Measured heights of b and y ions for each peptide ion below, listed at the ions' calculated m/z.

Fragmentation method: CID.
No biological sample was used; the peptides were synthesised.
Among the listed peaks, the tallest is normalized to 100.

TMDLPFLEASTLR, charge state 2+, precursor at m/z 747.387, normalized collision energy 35
1033.568 / 100 (y9+),
348.122 / 27 (b3+),
1261.679 / 18 (y11+),
461.206 / 14 (b4+),
676.362 / 11 (y6+),
547.320 / 8 (y5+),
476.283 / 6 (y4+),
1018.491 / 6 (b9+),
517.287 / 6 (y9++),
573.830 / 5 (y10++),
936.515 / 5 (y8+),
947.454 / 5 (b8+),
818.412 / 5 (b7+),
1146.652 / 5 (y10+),
789.446 / 4 (y7+),
389.251 / 4 (y3+),
233.095 / 3 (b2+),
1105.523 / 3 (b10+),
705.328 / 3 (b6+),
558.259 / 2 (b5+),
631.343 / 1 (y11++),
696.863 / 1 (y12++),
288.203 / 1 (y2+),
1319.655 / 1 (b12+),
1206.571 / 1 (b11+),
395.227 / 1 (y7++)

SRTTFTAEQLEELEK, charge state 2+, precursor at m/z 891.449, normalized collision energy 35
1264.617 / 100 (b11+),
1393.659 / 93 (b12+),
1022.490 / 66 (b9+),
1635.786 / 63 (b14+),
1135.574 / 63 (b10+),
1506.743 / 58 (b13+),
518.282 / 41 (y4+),
765.389 / 40 (b7+),
389.239 / 31 (y3+),
760.409 / 29 (y6+),
647.325 / 29 (y5+),
694.352 / 26 (b6+),
1189.595 / 23 (y10+),
593.304 / 23 (b5+),
1017.510 / 21 (y8+),
697.333 / 19 (b12++),
1088.547 / 18 (y9+),
894.432 / 13 (b8+),
1538.758 / 12 (y13+),
632.812 / 11 (b11++),
1336.663 / 10 (y11+),
276.155 / 10 (y2+),
818.397 / 10 (b14++),
568.291 / 9 (b10++),
446.236 / 6 (b4+),
1437.711 / 5 (y12+),
753.875 / 4 (b13++),
447.719 / 3 (b8++),
595.301 / 3 (y10++),
719.359 / 3 (y12++),
769.883 / 3 (y13++),
345.188 / 3 (b3+),
668.835 / 2 (y11++),
511.749 / 2 (b9++),
509.259 / 1 (y8++),
383.198 / 1 (b7++)

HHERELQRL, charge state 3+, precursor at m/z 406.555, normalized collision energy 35
540.799 / 100 (y8++),
472.270 / 22 (y7++),
275.125 / 7 (b2+),
416.262 / 6 (y3+),
280.638 / 2 (b4++),
345.159 / 2 (b5++),
529.346 / 2 (y4+),
465.731 / 2 (b7++),
658.388 / 1 (y5+),
138.066 / 1 (b2++),
288.203 / 1 (y2+),
265.176 / 1 (y4++),
401.701 / 1 (b6++),
208.634 / 1 (y3++),
132.102 / 1 (y1+),
329.698 / 1 (y5++),
560.269 / 1 (b4+),
814.489 / 1 (y6+),
689.311 / 1 (b5+),
802.395 / 1 (b6+),
930.454 / 1 (b7+),
943.532 / 1 (y7+),
404.168 / 1 (b3+)